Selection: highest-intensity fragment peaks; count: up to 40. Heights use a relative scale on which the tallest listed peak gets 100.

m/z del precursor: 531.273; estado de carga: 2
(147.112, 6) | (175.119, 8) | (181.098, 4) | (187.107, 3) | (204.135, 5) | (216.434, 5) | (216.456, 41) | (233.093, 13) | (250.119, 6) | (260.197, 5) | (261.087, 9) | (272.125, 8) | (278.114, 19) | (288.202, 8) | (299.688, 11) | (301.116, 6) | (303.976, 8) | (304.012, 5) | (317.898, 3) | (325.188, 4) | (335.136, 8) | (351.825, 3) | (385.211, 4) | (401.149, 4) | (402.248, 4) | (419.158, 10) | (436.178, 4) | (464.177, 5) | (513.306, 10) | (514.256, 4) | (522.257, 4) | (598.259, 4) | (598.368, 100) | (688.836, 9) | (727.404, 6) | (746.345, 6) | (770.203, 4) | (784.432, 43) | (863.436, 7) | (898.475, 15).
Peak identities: y1 = 175.119, y3 = 402.248, y5 = 598.368, y5++ = 299.688, y6 = 727.404, y7 = 784.432, y8 = 898.475, b2 = 278.114, b3 = 335.136, b4 = 464.177, b2-NH3 = 261.087, a2 = 250.119, internal NGE = 301.116, internal PVQ = 325.188
Putative peptide: YNGEPVQVR - 0.99
Explained intensity: 57%; Backbone bonds with an ion: 6 of 8; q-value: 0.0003; Stretches of unproven order: P5-V6, Q7-V8

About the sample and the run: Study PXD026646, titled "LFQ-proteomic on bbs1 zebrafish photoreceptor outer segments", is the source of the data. This sample is of Danio rerio origin. Recorded for this sample: material: photoreceptor outer segments (retina); genotype: wild type sibling; time: adult, 5 months; extract: sucrose gradient enriched outer segments. The digestion used trypsin. Mass spectrometer: Q Exactive HF. Fragmentation method: HCD.